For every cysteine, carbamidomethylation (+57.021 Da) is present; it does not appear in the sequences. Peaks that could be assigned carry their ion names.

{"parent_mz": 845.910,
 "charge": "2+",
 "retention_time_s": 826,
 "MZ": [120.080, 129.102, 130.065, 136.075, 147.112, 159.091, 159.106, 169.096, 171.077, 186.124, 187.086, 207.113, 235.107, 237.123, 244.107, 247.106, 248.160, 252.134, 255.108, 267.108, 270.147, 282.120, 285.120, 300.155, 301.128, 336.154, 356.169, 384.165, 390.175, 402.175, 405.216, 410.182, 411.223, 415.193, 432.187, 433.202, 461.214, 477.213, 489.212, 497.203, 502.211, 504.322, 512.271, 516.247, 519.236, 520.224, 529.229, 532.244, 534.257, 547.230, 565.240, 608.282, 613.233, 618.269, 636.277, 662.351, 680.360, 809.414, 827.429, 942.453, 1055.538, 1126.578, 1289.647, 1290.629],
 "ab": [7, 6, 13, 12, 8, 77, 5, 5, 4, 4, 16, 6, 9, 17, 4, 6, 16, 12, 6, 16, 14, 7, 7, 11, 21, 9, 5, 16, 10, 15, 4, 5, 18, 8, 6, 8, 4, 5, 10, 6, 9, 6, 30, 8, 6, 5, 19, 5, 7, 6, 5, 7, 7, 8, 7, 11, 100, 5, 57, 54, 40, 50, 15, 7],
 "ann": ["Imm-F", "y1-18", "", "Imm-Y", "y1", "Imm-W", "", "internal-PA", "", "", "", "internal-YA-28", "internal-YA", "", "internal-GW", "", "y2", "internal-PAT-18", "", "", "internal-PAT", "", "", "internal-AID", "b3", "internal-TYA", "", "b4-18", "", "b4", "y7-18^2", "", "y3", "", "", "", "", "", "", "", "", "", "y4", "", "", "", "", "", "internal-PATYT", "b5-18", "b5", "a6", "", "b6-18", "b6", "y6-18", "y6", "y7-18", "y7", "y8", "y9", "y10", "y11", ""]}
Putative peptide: GGWTYAIDFPATYTK, probability 99%
Modifications: none
Formula: C81H111N17O23
Monoisotopic mass: 1689.8039 Da
Bond coverage: 11 of 14
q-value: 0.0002
Precursor neutral mass: 1689.805 Da

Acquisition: Digestion enzyme: trypsin. MS instrument: Orbitrap Fusion Lumos.